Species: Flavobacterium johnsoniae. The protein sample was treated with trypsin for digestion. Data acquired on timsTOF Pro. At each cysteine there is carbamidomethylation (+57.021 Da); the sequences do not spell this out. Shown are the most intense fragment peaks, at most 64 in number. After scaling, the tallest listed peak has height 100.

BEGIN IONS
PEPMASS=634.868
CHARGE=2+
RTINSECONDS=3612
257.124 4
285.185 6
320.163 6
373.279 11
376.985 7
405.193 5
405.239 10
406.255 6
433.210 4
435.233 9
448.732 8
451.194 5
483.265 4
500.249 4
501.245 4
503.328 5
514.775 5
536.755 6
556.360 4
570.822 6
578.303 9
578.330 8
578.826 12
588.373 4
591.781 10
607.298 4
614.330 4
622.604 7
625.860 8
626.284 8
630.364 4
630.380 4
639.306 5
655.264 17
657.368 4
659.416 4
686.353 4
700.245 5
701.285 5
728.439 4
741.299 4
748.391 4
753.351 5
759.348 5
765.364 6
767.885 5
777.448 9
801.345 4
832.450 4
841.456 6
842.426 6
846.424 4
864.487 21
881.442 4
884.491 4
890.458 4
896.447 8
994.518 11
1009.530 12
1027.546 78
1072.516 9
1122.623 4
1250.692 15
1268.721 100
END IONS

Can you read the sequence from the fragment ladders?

A neutral mass of 1267.721 Da follows from the precursor at m/z 634.868 with charge 2+.

The y ladder begins at 19.018 (water plus a proton) and is read from the C-terminus:
y? 373.279: +354.261 = a gap of unknown composition
y? 630.380: +257.101 = a gap consistent with A + W, or C(+57.02) + P, or E + Q
y? 777.448: +147.068 = F
y? 864.487: +87.039 = S
y? 1027.546: +163.059 = Y
MH+ minus the last y ion: 241.18 = a gap consistent with K + L/I

b ladder as read from the N-terminus, with a proton (1.007) as the base:
b? 896.447: +895.440 = a gap of unknown composition
b? 1009.530: +113.083 = L/I
b? 1122.623: +113.093 = L/I
Subtract the last b ion from the whole peptide (MH+, less water): 128.10 = K

Sequence with mass gaps: [gap 241.18]YSF[gap 257.101]LLK. Leu and Ile weigh the same, so both are written L.

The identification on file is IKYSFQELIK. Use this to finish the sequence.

241.18 Da is IK, whose residues add up to 241.179.
257.101 Da is QE, whose residues add up to 257.101.
Peptide mass: 1267.718 Da (calculated).

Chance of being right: 99%
Interpreted peaks: precursor (1268.721), y8 (1027.546), y7 (864.487), b8 (1009.530), y3 (373.279), y6 (777.448), precursor-H2O²⁺ (625.860), b7 (896.447), b7²⁺ (448.732), y9²⁺ (578.330), y5 (630.380), b9 (1122.623)